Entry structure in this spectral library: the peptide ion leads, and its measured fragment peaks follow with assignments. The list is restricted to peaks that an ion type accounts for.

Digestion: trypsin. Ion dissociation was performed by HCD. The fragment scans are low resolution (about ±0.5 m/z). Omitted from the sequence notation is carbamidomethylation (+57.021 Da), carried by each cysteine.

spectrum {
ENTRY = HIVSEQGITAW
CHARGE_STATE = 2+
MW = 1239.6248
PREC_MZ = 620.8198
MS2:
159.15[18] immonium W
188.13[100] y1-NH3
205.12[64] y1
223.20[35] a2
251.23[30] b2
276.16[21] y2
332.30[20] b3-H2O
350.27[20] b3
548.38[6] b5-H2O
566.37[16] b5
694.46[12] b6
734.47[6] b7-NH3
751.45[29] b7
864.55[7] b8
}
Match confidence: 99%